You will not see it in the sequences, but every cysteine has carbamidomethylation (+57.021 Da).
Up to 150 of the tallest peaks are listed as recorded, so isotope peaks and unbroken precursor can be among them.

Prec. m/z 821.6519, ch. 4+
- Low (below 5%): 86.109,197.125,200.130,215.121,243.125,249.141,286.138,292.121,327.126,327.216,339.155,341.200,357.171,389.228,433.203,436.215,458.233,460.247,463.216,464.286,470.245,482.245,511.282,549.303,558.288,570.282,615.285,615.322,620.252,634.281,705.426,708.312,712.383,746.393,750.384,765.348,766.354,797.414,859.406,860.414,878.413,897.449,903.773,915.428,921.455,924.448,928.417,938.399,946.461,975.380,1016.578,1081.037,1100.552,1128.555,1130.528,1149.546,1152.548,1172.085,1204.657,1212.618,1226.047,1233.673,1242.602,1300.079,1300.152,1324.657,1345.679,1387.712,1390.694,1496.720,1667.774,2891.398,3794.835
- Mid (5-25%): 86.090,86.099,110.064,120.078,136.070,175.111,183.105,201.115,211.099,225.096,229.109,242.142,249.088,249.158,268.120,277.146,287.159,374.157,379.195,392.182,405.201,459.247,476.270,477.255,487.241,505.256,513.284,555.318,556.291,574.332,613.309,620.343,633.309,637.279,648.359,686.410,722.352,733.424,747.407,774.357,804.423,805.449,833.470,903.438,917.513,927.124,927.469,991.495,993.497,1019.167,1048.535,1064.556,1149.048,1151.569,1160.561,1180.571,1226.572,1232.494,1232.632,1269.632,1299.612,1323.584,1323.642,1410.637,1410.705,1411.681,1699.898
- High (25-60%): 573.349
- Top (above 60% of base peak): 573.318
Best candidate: EVYIAGILQHIEEAGIHSGDSACFIPSTLR
Conf.: probable
PTMs: only the fixed ones | Molecular formula: C145H227N39O46S | Theoretical neutral mass: 3282.6343 Da | Explained intensity: 25% | Bonds covered: 17 of 29 | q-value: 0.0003 | Measured neutral mass: 3282.578 Da
Marked peaks: 476.27: y4 | 686.41: y6 | 833.47: y7 | 993.50: y8 | 1064.56: y9 | 1151.57: y10 | 1323.64: y12 | 1410.64: y13 | 774.36: y14²⁺ | 859.41: y16²⁺ | 1149.05: y21²⁺ | 766.35: y21³⁺ | 1269.63: y23²⁺ | 903.44: y25³⁺ | 927.12: y26³⁺ | 1019.17: y28³⁺ | 392.18: b3 | 505.26: b4 | 633.31: b6 | 746.39: b7 | 1299.61: b24²⁺ | 459.25: y4-NH3 | 555.32: y5-H2O | 765.35: y14-H2O²⁺ | 1345.68: y25-H2O²⁺ | 487.24: b4-H2O | 558.29: b5-H2O | 86.10: imm L/I | 120.08: imm F | 460.25: y4-NH3 iso1 | 903.77: y25³⁺ iso1 | 1149.55: y21²⁺ iso1

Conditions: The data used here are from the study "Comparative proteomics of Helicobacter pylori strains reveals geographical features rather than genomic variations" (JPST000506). The sample: organism: Helicobacter pylori. Digested with trypsin.